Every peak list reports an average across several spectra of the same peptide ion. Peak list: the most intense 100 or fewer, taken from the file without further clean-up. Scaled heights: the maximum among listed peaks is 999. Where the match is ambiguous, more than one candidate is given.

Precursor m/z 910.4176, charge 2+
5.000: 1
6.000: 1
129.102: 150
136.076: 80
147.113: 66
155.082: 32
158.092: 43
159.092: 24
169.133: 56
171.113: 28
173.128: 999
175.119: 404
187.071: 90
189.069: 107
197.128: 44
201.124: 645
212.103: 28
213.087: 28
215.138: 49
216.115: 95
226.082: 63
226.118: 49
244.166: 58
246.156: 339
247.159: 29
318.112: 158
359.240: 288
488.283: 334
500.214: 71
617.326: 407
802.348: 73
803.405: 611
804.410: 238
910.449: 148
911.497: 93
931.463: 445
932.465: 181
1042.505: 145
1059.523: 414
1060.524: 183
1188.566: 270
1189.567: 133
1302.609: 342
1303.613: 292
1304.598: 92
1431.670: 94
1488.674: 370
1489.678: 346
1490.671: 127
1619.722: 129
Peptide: SIMGENEQQWEELAR, 0.99
Modifications: none
Explained intensity: 87%
Stretches of unproven order: S1-I2, G4-E5
Labelled peaks:
mz,ion
158.092,y_1-NH3
159.092,Imm-W
173.128,a_2
175.119,y_1
187.071,internal GE
189.069,internal MG
201.124,b_2
246.156,y_2
247.159,y_2 13C
318.112,internal MGE
359.240,y_3
488.283,y_4
500.214,b_5-H2O
617.326,y_5
803.405,y_6
804.410,y_6 13C
931.463,y_7
932.465,y_7 13C
1042.505,y_8-NH3
1059.523,y_8
1060.524,y_8 13C
1188.566,y_9
1189.567,y_9 13C
1302.609,y_10
1303.613,y_10 13C
1304.598,y_10 13C2
1488.674,y_12
1489.678,y_12 13C
1490.671,y_12 13C2
1619.722,y_13

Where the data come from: The sample derives from Escherichia coli. How were the ions fragmented? By HCD.